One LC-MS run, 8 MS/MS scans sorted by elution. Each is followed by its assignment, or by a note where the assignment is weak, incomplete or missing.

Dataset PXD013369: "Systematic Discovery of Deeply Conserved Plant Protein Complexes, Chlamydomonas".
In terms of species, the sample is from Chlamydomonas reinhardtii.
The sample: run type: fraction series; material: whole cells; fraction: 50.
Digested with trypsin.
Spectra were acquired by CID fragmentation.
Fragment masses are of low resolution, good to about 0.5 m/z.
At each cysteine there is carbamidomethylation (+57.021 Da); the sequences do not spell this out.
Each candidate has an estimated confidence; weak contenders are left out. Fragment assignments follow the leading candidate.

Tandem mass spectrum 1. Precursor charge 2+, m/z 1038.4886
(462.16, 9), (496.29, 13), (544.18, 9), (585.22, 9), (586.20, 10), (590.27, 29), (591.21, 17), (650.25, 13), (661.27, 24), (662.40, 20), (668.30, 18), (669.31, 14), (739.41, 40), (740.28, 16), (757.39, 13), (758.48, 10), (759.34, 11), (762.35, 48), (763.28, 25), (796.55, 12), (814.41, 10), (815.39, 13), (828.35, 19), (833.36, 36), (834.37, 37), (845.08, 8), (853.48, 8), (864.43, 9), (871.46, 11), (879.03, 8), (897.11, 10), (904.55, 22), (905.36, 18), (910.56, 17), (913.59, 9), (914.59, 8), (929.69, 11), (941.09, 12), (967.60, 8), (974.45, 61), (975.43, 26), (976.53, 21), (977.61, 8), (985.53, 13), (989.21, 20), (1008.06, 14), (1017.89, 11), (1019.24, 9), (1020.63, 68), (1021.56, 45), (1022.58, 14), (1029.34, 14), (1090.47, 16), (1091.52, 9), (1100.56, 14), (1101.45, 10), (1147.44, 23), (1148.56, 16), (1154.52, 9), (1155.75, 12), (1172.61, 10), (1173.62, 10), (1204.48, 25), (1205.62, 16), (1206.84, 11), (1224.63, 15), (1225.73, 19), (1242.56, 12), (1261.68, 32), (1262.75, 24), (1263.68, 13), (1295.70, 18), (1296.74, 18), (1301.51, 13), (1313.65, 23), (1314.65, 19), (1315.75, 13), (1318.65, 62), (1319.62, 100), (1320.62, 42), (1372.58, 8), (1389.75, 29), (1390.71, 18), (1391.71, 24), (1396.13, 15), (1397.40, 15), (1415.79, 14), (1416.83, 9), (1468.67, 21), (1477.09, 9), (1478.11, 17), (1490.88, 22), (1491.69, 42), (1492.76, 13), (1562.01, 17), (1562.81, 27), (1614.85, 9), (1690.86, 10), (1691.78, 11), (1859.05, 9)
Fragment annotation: y4 = 462.16; y6 +GA = 590.27; y7 +A = 661.27; y8 +T = 762.35; y9 +A = 833.36; y10 +A = 904.55; y12 +DA = 1090.47; y13 +G = 1147.44; y14 +G = 1204.48; y15 +G = 1261.68; y16 +G = 1318.65; y17 +A = 1389.75; b8 = 585.22; b10 +TA = 757.39; b11 +G = 814.41; b12 +G = 871.46; b14 +GG = 985.53; b15 +D = 1100.56; b17 +AA = 1242.56; b18 +A = 1313.65; y9-H2O = 815.39; y16-NH3 = 1301.51; y17-NH3 = 1372.58; b7-H2O = 496.29; b9-H2O = 668.30; b10-H2O = 739.41; b12-H2O = 853.48; b17-H2O = 1224.63; b10-H2O iso1 = 740.28; y8 iso1 = 763.28; y12 iso1 = 1091.52; b15 iso1 = 1101.45; y13 iso1 = 1148.56; y14 iso1 = 1205.62; y15 iso1 = 1262.75; b18 iso1 = 1314.65; y17 iso1 = 1390.71
Matches: {"AAATAGAATAGGGGDAAATAGADEAK via the M+1 peak": "99%"}
Modifications: none; Monoisotopic mass: 2073.9563 Da; Taxon: Chlamydomonas reinhardtii

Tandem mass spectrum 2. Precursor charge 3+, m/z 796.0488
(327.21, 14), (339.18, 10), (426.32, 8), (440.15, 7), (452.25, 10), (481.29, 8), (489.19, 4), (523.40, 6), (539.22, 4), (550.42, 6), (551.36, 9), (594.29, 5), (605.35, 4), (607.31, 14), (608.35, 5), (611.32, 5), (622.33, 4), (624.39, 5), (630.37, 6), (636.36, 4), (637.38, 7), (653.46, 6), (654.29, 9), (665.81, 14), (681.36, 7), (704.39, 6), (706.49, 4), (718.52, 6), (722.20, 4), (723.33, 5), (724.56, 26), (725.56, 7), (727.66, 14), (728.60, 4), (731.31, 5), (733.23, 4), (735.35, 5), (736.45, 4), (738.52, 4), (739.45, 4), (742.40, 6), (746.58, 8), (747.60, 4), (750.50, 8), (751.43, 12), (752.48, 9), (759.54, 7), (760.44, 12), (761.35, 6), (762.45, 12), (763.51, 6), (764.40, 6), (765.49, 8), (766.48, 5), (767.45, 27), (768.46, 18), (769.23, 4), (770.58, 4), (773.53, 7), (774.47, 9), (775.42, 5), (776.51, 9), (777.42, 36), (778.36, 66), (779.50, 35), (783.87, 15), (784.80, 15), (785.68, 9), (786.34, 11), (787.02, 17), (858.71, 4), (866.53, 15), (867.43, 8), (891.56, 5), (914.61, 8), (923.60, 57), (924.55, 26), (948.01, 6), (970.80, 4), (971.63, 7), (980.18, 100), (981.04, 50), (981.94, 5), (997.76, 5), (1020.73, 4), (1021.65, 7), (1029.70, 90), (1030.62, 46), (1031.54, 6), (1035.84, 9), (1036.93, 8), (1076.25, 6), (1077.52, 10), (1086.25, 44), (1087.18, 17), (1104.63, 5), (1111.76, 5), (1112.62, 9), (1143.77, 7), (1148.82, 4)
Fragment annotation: y13 2+ = 727.66; y14 2+ +D = 784.80; y16 2+ +NY = 923.60; y17 2+ +I = 980.18; y18 2+ +V = 1029.70; y19 2+ +I = 1086.25; y19 3+ = 724.56; y20 3+ +N = 762.45; b3 +VNI = 327.21; b4 +V = 426.32; b5 +I = 539.22; b6 +N = 653.46; y15 2+ or b15-H2O 2+ = 866.53
Matches: {"VNIVINYDM(ox)PESDDKSKGESK via the M+2 peak": "90%", "VNIVIN(deam)YDM(ox)PESDDKSKGESK via the M+1 peak": "5%"}
Deamidation and a 13C precursor both add about 1 Da.
Modifications: oxidation on M9; Monoisotopic mass: 2383.1213 Da; Taxon: Chlamydomonas reinhardtii

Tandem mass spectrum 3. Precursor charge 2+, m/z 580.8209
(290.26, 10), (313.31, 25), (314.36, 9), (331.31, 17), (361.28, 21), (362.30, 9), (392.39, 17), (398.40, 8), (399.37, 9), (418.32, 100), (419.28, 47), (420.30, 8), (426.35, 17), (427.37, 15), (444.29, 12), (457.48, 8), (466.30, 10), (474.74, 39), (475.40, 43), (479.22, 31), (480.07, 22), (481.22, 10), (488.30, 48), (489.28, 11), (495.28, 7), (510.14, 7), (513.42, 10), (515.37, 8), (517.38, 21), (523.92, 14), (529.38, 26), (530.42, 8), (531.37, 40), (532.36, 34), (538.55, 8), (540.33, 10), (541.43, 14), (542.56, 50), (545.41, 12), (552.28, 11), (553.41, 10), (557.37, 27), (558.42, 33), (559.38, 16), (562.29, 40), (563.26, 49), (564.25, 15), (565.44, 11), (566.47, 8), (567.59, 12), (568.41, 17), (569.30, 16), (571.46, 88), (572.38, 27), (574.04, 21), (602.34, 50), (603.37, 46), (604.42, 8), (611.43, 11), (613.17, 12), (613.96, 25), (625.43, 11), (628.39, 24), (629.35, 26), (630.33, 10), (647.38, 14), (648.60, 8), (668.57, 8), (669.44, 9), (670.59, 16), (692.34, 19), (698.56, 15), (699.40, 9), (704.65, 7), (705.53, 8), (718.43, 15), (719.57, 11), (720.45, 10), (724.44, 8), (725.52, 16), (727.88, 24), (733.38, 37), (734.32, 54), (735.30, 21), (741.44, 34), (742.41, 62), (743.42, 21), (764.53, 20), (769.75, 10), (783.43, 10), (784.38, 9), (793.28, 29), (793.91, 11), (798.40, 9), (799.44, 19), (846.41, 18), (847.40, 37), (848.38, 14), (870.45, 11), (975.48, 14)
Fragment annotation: y2 +DR = 290.26; y3 +A = 361.28; y4 +G = 418.32; y5 +L = 531.37; y6 +A = 602.34; y7 +M = 733.38; y8 +L = 846.41; b3 +IAQ = 313.31; b4 +L = 426.35; b5 +M = 557.37; b6 +A = 628.39; b7 +L = 741.44; b8 +G = 798.40; b5-NH3 = 540.33; b7-NH3 = 724.44; a4 = 398.40
Matches: {"IAQLMALGADR via the M+2 peak": "75%", "IAQ(deam)LMALGADR via the M+1 peak": "20%"}
Deamidation and a 13C precursor both add about 1 Da.
Taxon: Chlamydomonas reinhardtii

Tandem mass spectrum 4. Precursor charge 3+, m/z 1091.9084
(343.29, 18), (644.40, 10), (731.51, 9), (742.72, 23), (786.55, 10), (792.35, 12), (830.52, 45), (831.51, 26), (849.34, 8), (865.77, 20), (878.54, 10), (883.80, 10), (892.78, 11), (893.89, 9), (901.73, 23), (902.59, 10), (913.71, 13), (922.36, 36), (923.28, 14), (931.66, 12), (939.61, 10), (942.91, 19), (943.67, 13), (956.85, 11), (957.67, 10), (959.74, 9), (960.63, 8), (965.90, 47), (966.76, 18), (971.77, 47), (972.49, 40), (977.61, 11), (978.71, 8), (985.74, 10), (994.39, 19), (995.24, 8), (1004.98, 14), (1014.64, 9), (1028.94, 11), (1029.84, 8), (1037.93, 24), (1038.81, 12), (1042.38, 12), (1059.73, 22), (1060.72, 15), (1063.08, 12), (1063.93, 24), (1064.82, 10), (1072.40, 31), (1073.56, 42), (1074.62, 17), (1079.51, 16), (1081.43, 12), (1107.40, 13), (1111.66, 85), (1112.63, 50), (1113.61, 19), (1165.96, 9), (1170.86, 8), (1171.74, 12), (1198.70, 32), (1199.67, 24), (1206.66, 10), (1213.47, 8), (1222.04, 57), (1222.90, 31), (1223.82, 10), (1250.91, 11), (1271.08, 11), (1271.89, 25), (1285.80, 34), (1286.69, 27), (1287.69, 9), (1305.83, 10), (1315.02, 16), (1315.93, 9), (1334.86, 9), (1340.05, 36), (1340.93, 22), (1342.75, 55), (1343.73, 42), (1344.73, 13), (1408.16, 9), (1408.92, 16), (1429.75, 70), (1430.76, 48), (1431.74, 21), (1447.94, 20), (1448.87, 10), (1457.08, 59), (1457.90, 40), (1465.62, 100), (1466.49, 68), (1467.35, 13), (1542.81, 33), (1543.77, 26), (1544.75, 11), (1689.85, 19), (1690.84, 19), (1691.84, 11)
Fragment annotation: y3 +PAR = 343.29; y5 +WD = 644.40; y9 = 1014.64; y10 +P = 1111.66; y11 +S = 1198.70; y12 +S = 1285.80; y13 +G = 1342.75; y14 +S = 1429.75; y15 +L = 1542.81; y16 +F = 1689.85; y22 2+ = 1171.74; y24 2+ +VT = 1271.89; y25 2+ +H = 1340.05; b6 = 731.51; b8 +VT = 931.66; b9 +K = 1059.73; b22 2+ = 1165.96; b24 2+ +LG = 1250.91; b27 2+ +EWD = 1465.62; b18-H2O 2+ = 985.74; y7 or b7 = 830.52; y23 2+ or b23 2+ = 1222.04; b27-H2O 2+ or y27 2+ = 1457.08; b9 iso1 = 1060.72; y10 iso1 = 1112.63; y11 iso1 = 1199.67; y12 iso1 = 1286.69; y13 iso1 = 1343.73; y14 iso1 = 1430.76; y15 iso1 = 1543.77; y16 iso1 = 1690.84
Matches: {"FIVPHHVTKPGQQ(deam)LFLSGSSPALGEWDPAR via the M+1 peak": "60%", "FIVPHHVTKPGQ(deam)QLFLSGSSPALGEWDPAR via the M+1 peak": "25%"}
Taxon: Chlamydomonas reinhardtii

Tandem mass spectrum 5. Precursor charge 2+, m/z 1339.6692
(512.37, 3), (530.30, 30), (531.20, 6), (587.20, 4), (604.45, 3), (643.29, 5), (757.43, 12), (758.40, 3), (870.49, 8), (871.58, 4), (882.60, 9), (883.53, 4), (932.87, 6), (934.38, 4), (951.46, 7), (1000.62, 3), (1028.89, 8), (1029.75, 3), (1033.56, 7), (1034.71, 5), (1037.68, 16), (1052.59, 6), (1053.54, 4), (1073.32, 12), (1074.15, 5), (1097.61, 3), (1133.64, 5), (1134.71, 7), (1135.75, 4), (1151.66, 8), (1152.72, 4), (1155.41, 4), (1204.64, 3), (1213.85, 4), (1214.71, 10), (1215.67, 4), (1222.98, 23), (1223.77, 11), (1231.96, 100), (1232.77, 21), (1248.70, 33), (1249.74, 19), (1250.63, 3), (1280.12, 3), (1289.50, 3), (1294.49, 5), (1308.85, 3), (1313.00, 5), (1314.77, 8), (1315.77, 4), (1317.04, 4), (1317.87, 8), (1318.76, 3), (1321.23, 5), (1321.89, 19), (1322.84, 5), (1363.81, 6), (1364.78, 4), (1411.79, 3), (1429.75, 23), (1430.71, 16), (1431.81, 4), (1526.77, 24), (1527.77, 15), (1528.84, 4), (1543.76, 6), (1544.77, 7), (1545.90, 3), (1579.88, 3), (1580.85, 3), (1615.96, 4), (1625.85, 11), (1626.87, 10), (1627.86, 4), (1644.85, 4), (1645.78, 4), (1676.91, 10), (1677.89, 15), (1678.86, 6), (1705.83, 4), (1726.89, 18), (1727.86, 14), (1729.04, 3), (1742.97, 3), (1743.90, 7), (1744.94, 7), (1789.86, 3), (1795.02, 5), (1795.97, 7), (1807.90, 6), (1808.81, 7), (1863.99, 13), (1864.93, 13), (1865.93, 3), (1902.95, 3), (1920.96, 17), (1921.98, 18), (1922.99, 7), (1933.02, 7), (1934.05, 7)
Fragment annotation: y5 = 530.30; y6 +L = 643.29; y7 +N = 757.43; y8 +I = 870.49; y9 +Y = 1033.56; y11 +NT = 1248.70; y12 +D = 1363.81; y13 +Y = 1526.77; y14 +V = 1625.85; y15 +T = 1726.89; y16 +H = 1863.99; y18 2+ +PL = 1037.68; y19 2+ +A = 1073.32; y22 2+ +PGY = 1231.96; b6 = 604.45; b9 +PLH = 951.46; b10 +T = 1052.59; b11 +V = 1151.66; b12 +Y = 1314.77; b13 +D = 1429.75; b14 +N = 1543.76; b15 +T = 1644.85; b16 +Y = 1807.90; b17 +I = 1920.96; y5-H2O = 512.37; b6-NH3 = 587.20; b9-NH3 = 934.38; b11-H2O = 1133.64; b13-H2O = 1411.79; b16-H2O = 1789.86; b17-H2O = 1902.95; y5 iso1 = 531.20; y7 iso1 = 758.40; y8 iso1 = 871.58; y9 iso1 = 1034.71; b10 iso1 = 1053.54; b11 iso1 = 1152.72; y11 iso1 = 1249.74; b12 iso1 = 1315.77; y12 iso1 = 1364.78; b13 iso1 = 1430.71; y13 iso1 = 1527.77; y14 iso1 = 1626.87; b15 iso1 = 1645.78; y15 iso1 = 1727.86; b16 iso1 = 1808.81; y16 iso1 = 1864.93; b17 iso1 = 1921.98
Matches: {"TNPGYAPLHTVYDNTYINLPQASK via the M+1 peak": "99%"}
Modifications: none; Monoisotopic mass: 2676.3184 Da; Taxon: Chlamydomonas reinhardtii

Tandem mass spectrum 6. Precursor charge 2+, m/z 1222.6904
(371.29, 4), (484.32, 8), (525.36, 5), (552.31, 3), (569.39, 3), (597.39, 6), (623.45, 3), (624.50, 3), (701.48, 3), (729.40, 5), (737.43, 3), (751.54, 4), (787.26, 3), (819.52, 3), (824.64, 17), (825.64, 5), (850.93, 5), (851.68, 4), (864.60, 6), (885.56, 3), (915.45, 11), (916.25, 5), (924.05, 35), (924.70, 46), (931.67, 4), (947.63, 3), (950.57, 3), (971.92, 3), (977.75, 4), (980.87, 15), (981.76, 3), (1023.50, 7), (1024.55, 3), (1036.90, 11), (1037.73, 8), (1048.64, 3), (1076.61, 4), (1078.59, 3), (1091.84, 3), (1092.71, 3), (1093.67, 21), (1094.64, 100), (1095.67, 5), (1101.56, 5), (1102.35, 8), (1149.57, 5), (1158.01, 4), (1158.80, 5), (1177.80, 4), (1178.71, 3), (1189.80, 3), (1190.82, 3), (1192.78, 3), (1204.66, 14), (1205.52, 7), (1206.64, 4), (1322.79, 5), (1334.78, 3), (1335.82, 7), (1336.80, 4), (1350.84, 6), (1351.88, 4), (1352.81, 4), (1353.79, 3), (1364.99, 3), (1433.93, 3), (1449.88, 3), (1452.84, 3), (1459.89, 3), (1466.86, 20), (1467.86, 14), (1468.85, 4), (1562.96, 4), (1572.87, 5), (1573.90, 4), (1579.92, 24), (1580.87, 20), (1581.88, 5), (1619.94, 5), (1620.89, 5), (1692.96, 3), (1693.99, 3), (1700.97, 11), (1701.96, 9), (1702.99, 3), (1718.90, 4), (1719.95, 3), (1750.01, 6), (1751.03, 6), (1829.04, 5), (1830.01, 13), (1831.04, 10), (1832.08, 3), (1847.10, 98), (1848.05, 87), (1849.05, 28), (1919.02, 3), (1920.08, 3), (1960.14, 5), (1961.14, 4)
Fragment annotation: y4 = 525.36; y5 +V = 624.50; y6 +L = 737.43; y7 +S = 824.64; y10 +GPD = 1093.67; y12 +QM = 1352.81; y13 +N = 1466.86; y14 +L = 1579.92; y15 +I = 1692.96; y16 +G = 1750.01; y17 +P = 1847.10; y17 2+ = 924.05; y18 +L = 1960.14; y18 2+ = 980.87; b4 = 484.32; b5 +L = 597.39; b7 +PG = 751.54; b8 +I = 864.60; b9 +L = 977.75; b10 +N = 1091.84; b12 +QM = 1350.84; b15 +GPD = 1619.94; b18 +SLV = 1919.02; y12-H2O = 1334.78; y12-NH3 = 1335.82; y13-NH3 = 1449.88; y14-NH3 = 1562.96; y17-H2O = 1829.04; y17-NH3 = 1830.01; a5 = 569.39; a12 = 1322.79; y7 iso1 = 825.64; y12-NH3 iso1 = 1336.80; b12 iso1 = 1351.88; y12 iso1 = 1353.79; y13 iso1 = 1467.86; y14 iso1 = 1580.87; b15 iso1 = 1620.89; y15 iso1 = 1693.99; y16 iso1 = 1751.03; y17-NH3 iso1 = 1831.04; y17 iso1 = 1848.05; b18 iso1 = 1920.08; y18 iso1 = 1961.14
Matches: {"IQELLPGILNQMGPDSLVHLKK via the M+1 peak": "95%"}
Modifications: none; Monoisotopic mass: 2442.3669 Da; Taxon: Chlamydomonas reinhardtii

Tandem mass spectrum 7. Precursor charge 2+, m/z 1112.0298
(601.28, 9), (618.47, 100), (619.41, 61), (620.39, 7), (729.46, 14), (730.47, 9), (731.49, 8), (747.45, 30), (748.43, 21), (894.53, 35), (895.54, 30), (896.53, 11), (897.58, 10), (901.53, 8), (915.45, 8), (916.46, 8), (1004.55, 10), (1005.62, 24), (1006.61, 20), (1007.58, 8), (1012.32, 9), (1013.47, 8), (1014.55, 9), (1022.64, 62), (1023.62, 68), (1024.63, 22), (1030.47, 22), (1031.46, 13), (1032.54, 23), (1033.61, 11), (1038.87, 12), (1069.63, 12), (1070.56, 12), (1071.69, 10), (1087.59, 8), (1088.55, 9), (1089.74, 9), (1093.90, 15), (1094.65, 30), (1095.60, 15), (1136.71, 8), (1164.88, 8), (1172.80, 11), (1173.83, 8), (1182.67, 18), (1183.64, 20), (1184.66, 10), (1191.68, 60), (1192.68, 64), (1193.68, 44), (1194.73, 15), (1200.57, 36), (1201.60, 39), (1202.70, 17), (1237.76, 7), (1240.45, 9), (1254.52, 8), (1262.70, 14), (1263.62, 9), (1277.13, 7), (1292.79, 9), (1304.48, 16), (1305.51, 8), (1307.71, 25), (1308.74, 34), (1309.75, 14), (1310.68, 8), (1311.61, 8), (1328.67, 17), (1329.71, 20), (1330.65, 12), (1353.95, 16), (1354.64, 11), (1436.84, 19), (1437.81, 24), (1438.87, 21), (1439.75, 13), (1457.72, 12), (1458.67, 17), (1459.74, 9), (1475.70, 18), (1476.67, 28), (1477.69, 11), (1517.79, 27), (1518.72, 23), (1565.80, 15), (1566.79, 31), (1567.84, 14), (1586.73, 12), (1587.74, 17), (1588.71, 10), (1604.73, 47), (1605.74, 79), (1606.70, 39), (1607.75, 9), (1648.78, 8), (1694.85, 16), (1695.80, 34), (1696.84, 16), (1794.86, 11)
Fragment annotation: y5 = 618.47; y6 +E = 747.45; y7 +F = 894.53; y8 +Q = 1022.64; y10 +GI = 1192.68; y11 +D = 1307.71; y12 +E = 1436.84; y13 +E = 1565.80; y14 +E = 1694.85; b8 = 915.45; b9 +D = 1030.47; b10 +G = 1087.59; b11 +I = 1200.57; b12 +Q = 1328.67; b13 +F = 1475.70; b14 +E = 1604.73; y6-H2O = 729.46; y8-H2O = 1004.55; b12-NH3 = 1311.61; b13-H2O = 1457.72; b13-NH3 = 1458.67; b14-H2O = 1586.73; b14-NH3 = 1587.74; b9 iso1 = 1031.46; y10 iso1 = 1193.68; b13-NH3 iso1 = 1459.74; b14-NH3 iso1 = 1588.71
Matches: {"EGLEVEEEDGIQFEPFNLK via the M+1 peak": "98%"}
Modifications: none; Monoisotopic mass: 2221.0427 Da; Taxon: Chlamydomonas reinhardtii

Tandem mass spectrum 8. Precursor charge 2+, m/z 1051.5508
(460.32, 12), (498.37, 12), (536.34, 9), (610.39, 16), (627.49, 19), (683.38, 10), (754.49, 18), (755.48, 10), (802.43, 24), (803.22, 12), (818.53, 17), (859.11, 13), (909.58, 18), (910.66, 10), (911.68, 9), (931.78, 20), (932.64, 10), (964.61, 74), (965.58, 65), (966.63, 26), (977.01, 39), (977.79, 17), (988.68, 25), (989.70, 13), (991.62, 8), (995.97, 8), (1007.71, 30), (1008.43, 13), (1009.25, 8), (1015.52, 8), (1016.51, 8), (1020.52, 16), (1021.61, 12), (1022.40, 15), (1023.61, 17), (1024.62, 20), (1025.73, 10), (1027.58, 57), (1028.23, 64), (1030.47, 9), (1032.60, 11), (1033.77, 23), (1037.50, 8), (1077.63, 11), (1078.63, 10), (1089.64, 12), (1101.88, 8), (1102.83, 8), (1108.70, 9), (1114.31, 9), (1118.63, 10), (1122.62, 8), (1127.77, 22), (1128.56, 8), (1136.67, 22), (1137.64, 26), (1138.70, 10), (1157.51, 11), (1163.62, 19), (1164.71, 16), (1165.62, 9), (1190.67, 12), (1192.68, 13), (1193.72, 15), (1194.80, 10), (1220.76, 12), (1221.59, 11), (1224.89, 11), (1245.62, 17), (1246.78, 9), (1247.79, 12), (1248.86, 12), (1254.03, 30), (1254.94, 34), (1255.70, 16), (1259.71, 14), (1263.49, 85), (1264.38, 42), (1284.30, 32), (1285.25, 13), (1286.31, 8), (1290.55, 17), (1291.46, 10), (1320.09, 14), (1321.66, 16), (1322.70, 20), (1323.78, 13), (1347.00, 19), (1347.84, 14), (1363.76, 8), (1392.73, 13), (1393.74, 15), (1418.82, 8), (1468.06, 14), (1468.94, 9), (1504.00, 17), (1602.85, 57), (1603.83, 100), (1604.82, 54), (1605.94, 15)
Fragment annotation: y4 = 536.34; y5 +F = 683.38; y6 +A = 754.49; y8 +PI = 964.61; y9 +I = 1077.63; y10 +D = 1192.68; y11 +E = 1321.66; y12 +A = 1392.73; y14 +PL = 1602.85; b5 = 498.37; b10 = 1023.61; b11 +I = 1136.67; b13 +PI = 1347.00; b11-H2O = 1118.63; y6 iso1 = 755.48; b13 iso1 = 1347.84
Matches: {"ELAALPLAEDIPIAFNSCR via the M+2 peak": "80%"}